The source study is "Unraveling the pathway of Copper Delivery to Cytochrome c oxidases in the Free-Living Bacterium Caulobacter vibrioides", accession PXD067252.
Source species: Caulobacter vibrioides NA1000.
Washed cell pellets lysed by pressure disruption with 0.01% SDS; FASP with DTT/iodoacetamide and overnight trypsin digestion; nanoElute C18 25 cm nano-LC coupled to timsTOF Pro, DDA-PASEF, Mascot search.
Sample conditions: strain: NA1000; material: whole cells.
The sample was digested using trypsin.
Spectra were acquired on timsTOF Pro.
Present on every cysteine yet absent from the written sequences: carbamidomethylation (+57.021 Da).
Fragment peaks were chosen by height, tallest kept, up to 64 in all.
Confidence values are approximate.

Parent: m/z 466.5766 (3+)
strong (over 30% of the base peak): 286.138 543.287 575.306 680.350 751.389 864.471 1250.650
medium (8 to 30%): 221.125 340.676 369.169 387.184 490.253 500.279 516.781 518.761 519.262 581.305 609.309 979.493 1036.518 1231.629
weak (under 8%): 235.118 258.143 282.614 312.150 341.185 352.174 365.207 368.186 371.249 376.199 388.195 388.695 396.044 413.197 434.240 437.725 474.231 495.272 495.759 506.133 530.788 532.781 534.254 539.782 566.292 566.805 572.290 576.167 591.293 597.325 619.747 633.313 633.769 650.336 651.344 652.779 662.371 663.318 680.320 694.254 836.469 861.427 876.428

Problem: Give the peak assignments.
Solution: y4 387.184, y5 543.287, y6 680.350, y6²⁺ 340.676, y7 751.389, y7²⁺ 376.199, y8 864.471, y9 979.493, y9²⁺ 490.253, y10 1036.518, y10²⁺ 518.761, y11²⁺ 575.306, y12 1250.650, b5 534.254, y6-NH3 663.318, y11-H2O²⁺ 566.292, a2 221.125, internal LGD 286.138, internal AHR 365.207, y10²⁺ 13C 519.262

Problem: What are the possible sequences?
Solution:
- FTLGDLAHRPEAA: 99%

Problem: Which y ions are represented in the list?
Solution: y4, y5, y6, y7, y8, y9, y10, y11 and y12.

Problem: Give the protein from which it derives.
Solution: Phosphohydrolase, Icc family (CCNA_01216, A0A0H3C7L2), residues 293 to 305.

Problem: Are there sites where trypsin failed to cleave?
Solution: There are none.